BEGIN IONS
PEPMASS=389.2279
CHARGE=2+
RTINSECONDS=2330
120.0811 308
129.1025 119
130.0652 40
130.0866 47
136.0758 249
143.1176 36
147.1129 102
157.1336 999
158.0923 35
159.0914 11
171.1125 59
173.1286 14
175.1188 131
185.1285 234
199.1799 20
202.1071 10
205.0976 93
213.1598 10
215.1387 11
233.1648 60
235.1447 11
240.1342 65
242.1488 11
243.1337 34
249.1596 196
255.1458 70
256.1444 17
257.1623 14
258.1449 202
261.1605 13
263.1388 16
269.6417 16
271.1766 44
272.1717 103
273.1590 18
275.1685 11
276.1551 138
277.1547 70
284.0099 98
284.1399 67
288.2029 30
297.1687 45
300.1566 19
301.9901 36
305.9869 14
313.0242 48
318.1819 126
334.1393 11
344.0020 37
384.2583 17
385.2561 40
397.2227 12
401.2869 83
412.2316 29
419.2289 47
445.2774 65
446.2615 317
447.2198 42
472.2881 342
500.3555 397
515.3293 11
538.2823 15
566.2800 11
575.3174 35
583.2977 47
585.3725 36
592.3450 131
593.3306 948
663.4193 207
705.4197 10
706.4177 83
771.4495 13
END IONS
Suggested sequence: ALFGLQ[+0.9840]K (0.99)
Formula: C37H60N8O10
Mass error: -2.6 ppm
Backbone bonds with an ion: 5 of 6
Order taken from the database: G4-L5
Ion assignments:
  157.1336 a2
  593.3306 y5
  446.2615 y4
  120.0811 imm(F)
  185.1285 b2
  258.1449 y2-H2O
  276.1551 y2
  318.1819 int LFG
  129.1025 y1-H2O
  147.1129 y1
  205.0976 int FG
  706.4177 y6
  233.1648 int LF-CO
  171.1125 int GL
  130.0866 y1-NH3
  297.1687 y5 2+
  143.1176 int GL-CO
  243.1337 int LQ[+0.9840]
  300.1566 int GLQ[+0.9840]
  261.1605 int LF
  215.1387 int LQ[+0.9840]-CO

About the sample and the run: The biological source of the sample is Homo sapiens. Digestion protease: trypsin. Peptide fragmentation: HCD.